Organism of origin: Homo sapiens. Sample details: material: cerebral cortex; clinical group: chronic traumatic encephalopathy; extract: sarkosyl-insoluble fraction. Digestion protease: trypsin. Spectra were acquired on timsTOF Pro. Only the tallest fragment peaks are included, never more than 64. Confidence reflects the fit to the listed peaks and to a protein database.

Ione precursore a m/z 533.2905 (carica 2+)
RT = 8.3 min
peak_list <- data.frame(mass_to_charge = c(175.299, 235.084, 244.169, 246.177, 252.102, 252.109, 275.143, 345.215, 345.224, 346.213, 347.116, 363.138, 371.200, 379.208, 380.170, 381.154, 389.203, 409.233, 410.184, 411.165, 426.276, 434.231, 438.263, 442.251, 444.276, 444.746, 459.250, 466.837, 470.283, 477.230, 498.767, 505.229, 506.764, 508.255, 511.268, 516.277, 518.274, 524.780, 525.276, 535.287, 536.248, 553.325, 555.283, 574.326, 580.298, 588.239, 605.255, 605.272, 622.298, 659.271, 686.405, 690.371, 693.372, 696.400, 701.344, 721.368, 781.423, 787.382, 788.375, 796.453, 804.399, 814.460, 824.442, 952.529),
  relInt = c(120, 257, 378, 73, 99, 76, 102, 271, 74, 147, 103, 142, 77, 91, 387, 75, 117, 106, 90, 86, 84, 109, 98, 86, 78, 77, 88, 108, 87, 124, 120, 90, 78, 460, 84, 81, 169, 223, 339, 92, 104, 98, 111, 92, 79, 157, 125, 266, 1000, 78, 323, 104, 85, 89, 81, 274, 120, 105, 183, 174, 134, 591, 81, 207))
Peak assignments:
- 244.17: y2
- 345.22: y3
- 444.28: y4
- 686.41: y6
- 814.46: y7
- 252.11: b2
- 380.17: b3
- 622.30: b5
- 721.37: b6
- 426.28: y4-H2O
- 796.45: y7-H2O
- 235.08: b2-NH3
- 363.14: b3-NH3
- 605.27: b5-NH3
- 804.40: b7-H2O
- 693.37: a6
- 524.78: p-NH3(2+)
- 379.21: internal HQL
- 508.26: internal HQLE
Proposed peptide: NHQLEVTPK
ID confidence: confident
Chemical formula: C46H76N14O15; Calculated monoisotopic mass: 1064.5615 Da; Error: +4.7 ppm; Matched intensity: 52%; From protein: Serine/threonine-protein kinase TAO3 (TAOK3, Q9H2K8); Location: 739-747; Precursor neutral mass: 1064.566 Da; Residues whose order the peaks leave open: N1-H2, L4-E5, P8-K9